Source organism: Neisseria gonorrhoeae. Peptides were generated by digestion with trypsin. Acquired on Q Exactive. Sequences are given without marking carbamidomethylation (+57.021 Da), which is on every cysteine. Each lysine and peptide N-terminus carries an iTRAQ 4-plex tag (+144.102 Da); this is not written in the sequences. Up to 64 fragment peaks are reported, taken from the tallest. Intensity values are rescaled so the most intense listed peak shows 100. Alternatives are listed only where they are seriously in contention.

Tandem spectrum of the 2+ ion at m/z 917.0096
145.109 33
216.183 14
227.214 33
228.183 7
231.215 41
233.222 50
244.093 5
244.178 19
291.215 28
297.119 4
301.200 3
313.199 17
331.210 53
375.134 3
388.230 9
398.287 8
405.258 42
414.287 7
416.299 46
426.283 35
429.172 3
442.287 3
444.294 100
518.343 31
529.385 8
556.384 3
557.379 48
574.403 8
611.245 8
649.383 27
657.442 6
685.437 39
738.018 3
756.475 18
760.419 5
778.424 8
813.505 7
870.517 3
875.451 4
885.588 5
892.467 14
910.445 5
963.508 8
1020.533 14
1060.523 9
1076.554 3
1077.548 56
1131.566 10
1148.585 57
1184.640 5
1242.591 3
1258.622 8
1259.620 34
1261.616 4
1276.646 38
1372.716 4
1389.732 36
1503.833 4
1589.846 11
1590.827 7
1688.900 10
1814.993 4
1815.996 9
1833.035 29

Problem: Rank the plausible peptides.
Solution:
#1 VSIIQAGGANEMLNK, 99%

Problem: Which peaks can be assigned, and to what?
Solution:
145.109  whole tag
216.183  a1
244.093  NE internal
244.178  b1
291.215  y1
313.199  b2-H2O
331.210  b2
375.134  NEM internal
388.230  y2-NH3
405.258  y2
416.299  a3
426.283  b3-H2O
444.294  b3
518.343  y3
529.385  a4
557.379  b4
649.383  y4
657.442  a5
685.437  b5
756.475  b6
760.419  y5-H2O
778.424  y5
870.517  b8
875.451  y6-NH3
892.467  y6
963.508  y7
1020.533  y8
1060.523  y9-NH3
1077.548  y9
1131.566  y10-NH3
1148.585  y10
1184.640  b11
1259.620  y11-NH3
1276.646  y11
1389.732  y12
1589.846  y14

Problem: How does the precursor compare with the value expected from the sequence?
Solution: The theoretical m/z is 917.0108, which gives an error of -1.3 ppm.

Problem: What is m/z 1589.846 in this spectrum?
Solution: At m/z 1589.846: y14, corresponding to the last 14 residues (SIIQAGGANEMLNK), charge 1+.